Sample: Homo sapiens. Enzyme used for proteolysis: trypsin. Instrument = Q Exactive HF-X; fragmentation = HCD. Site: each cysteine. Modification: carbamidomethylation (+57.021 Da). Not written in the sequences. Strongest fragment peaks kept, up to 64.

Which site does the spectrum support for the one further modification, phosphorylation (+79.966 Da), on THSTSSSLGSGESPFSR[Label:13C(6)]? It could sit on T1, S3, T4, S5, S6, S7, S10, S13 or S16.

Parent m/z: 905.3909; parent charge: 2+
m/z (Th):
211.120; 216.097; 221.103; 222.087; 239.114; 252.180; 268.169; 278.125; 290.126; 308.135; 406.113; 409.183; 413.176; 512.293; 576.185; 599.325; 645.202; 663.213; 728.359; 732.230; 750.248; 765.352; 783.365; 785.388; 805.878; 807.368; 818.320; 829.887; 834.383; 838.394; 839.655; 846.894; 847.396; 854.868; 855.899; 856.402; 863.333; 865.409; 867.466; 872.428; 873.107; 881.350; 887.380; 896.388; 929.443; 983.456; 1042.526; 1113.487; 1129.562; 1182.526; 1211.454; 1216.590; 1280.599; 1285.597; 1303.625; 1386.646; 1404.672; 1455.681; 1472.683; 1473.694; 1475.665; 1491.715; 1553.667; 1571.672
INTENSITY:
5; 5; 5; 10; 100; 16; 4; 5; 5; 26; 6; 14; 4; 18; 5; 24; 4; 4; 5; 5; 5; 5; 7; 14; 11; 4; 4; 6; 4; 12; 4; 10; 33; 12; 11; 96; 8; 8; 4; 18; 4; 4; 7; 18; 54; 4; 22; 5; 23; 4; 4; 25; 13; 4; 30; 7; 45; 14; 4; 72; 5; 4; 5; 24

The assignment to S3 agrees with b_3 at 406.113 and y_14 at 1404.672, while the assignment to T4 does not. The assignment to S3 agrees with b_2 at 239.114, y_16(2+) at 854.868 and y_15 at 1571.672, while the assignment to T1 does not. Agreement with b_3 at 406.113, y_13 at 1303.625 and y_14 at 1404.672 is found for S3 but not for S5. THS[Phospho]TSSSLGSGESPFSR[Label:13C(6)], modified at S3.

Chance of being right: 0.99
Peaks accounted for:
m/z 211.120: a_2
m/z 221.103: b_2-H2O
m/z 239.114: b_2
m/z 268.169: y_2
m/z 308.135: b_3-H3PO4
m/z 406.113: b_3
m/z 409.183: b_4-H3PO4
m/z 512.293: y_4
m/z 576.185: b_5-H2O
m/z 599.325: y_5
m/z 663.213: b_6-H2O
m/z 750.248: b_7-H2O
m/z 783.365: b_8-H3PO4
m/z 785.388: y_7
m/z 805.878: y_16-H3PO4(2+)
m/z 854.868: y_16(2+)
m/z 856.402: p-H3PO4(2+)
m/z 863.333: b_8-H2O
m/z 872.428: y_8
m/z 896.388: p-H2O(2+)
m/z 929.443: y_9
m/z 1042.526: y_10
m/z 1113.487: b_12-H3PO4
m/z 1129.562: y_11
m/z 1211.454: b_12
m/z 1216.590: y_12
m/z 1303.625: y_13
m/z 1404.672: y_14
m/z 1473.694: y_15-H3PO4
m/z 1553.667: y_15-H2O
m/z 1571.672: y_15